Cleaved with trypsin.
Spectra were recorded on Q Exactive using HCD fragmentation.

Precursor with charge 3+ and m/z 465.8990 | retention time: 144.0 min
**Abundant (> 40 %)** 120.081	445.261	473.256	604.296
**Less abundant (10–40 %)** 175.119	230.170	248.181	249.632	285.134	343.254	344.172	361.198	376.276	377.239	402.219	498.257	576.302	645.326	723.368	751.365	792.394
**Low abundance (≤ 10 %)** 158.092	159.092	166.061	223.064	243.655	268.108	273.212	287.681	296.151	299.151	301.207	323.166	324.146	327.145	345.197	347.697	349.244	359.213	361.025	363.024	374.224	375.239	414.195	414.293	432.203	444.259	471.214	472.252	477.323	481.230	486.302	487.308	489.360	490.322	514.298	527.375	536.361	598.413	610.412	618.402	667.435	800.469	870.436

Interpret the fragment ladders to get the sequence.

The precursor ion (m/z 465.8990, charge 3+) has a neutral mass of 1394.675 Da.

The y ions, taken from the C-terminus, build up from water plus a proton (19.018):
y1 175.119: +156.101 = R
y2 361.198: +186.079 = W
y3 498.257: +137.059 = H
y4 645.326: +147.069 = F
y5 792.394: +147.068 = F
From the final y ion to the whole peptide (MH+): 603.29 = a gap that this step does not resolve

b ladder (N-terminus first), start = proton (1.007):
b1 345.197: +344.190 = D with the terminal +229.16
b2 402.219: +57.022 = G
b3 473.256: +71.037 = A
b4 604.296: +131.040 = M
b5 751.365: +147.069 = F

For the matched peptide, [TMT6plex]-DGAMFFHWR, the calculated mass is 1394.676 Da.

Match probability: 0.99
Annotation:
| m/z | ion |
|---|---|
| 120.081 | F immonium |
| 158.092 | y(1)-NH3 |
| 159.092 | W immonium |
| 175.119 | y(1) |
| 230.170 | whole tag |
| 249.632 | y(3)^2+ |
| 285.134 | int(FH) |
| 296.151 | int(HW-CO) |
| 323.166 | y(4)^2+ |
| 324.146 | int(HW) |
| 344.172 | y(2)-NH3 |
| 345.197 | b(1) |
| 361.198 | y(2) |
| 374.224 | a(2) |
| 402.219 | b(2) |
| 432.203 | int(FFH) |
| 445.261 | a(3) |
| 471.214 | int(FHW) |
| 473.256 | b(3) |
| 481.230 | y(3)-NH3 |
| 498.257 | y(3) |
| 576.302 | a(4) |
| 604.296 | b(4) |
| 645.326 | y(4) |
| 723.368 | a(5) |
| 751.365 | b(5) |
| 792.394 | y(5) |